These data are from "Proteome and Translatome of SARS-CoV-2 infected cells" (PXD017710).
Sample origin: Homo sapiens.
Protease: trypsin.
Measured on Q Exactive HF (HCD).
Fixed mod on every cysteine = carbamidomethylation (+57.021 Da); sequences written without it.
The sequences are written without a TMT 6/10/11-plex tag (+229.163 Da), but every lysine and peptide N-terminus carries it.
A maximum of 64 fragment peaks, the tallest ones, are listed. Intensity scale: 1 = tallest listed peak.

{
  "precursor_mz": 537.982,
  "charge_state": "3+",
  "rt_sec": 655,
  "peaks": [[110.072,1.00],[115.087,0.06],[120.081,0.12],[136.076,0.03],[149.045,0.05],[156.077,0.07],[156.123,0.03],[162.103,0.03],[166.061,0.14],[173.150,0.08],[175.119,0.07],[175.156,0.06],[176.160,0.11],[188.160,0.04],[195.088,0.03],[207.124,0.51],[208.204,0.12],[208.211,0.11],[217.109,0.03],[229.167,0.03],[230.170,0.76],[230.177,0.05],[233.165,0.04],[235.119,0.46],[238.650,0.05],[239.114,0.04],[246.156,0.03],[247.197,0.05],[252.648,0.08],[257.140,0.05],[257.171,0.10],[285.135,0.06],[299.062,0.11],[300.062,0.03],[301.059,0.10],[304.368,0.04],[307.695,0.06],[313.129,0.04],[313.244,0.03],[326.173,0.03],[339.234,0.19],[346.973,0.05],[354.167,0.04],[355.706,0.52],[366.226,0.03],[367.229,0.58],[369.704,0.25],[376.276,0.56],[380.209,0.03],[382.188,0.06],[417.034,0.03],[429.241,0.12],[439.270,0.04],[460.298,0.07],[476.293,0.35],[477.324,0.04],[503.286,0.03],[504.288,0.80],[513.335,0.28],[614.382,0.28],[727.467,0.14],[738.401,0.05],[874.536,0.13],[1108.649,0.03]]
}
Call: HHPHFLTHK, secure
Modified residues: only the fixed ones
Chemical formula: C70[13C]8H116N20[15N]2O15
Calculated monoisotopic mass: 1610.9200 Da
Backbone bonds with an ion: 7 of 8
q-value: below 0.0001
Protein's organism: Homo sapiens
Measured neutral mass: 1610.924 Da
Order taken from the database: P3-H4
Explained peaks: 376.276 y1 +K, 513.335 y2 +H, 257.171 y2^2+, 614.382 y3 +T, 307.695 y3^2+, 727.467 y4 +L, 874.536 y5 +F, 1108.649 y7 +PH, 367.229 b1 +H, 504.288 b2 +H, 252.648 b2^2+, 738.401 b4 +PH, 369.704 b4^2+, 339.234 a1, 476.293 a2, 207.124 internal HP-CO, 235.119 internal HP, 239.114 internal TH, 257.140 internal HF-CO, 285.135 internal HF, 382.188 internal PHF, 110.072 imm. H, 120.081 imm. F, 230.170 intact tag